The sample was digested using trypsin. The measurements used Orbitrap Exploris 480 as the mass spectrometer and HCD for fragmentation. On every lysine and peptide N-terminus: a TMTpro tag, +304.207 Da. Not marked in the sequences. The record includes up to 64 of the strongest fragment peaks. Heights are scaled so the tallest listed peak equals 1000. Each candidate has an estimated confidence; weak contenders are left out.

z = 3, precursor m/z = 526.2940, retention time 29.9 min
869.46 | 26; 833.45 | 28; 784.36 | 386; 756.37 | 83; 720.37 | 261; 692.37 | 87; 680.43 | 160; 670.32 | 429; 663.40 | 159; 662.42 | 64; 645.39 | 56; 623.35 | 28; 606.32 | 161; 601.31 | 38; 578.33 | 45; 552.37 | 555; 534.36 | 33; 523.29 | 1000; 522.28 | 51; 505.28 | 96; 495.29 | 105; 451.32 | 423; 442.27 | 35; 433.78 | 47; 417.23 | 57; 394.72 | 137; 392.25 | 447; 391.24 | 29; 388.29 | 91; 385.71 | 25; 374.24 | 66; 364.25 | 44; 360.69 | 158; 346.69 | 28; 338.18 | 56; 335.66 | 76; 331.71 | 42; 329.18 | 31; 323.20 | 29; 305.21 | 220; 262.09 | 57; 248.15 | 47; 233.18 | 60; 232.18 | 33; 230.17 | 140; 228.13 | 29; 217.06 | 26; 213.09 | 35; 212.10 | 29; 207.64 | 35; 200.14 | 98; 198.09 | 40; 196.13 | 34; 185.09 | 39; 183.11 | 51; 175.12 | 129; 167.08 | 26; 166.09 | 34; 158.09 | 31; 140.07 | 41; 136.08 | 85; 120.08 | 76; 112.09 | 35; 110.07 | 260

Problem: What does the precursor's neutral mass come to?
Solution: 1575.860 Da, obtained as 3 × (m/z − 1.00728).

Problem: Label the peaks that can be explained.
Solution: 200.14 -> int. NL-CO | 228.13 -> int. NL | 262.09 -> int. M[+15.9949]N | 305.21 -> whole tag | 331.71 -> y3-H2O²⁺ | 364.25 -> a1 | 392.25 -> b1 | 451.32 -> y1 | 495.29 -> a2 | 505.28 -> b2-H2O | 523.29 -> b2 | 534.36 -> y2-H2O | 552.37 -> y2 | 606.32 -> b3-CH4SO | 662.42 -> y3-H2O | 663.40 -> y3-NH3 | 670.32 -> b3 | 680.43 -> y3 | 720.37 -> b4-CH4SO | 756.37 -> a4 | 784.36 -> b4 | 833.45 -> b5-CH4SO

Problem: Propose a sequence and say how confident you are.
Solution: SMM[+15.9949]NLQTK [confident]

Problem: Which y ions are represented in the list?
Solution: y1, y2 and y3.

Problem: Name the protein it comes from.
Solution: DNA topoisomerase 1 (TOP1, P11387), residues 643 to 650.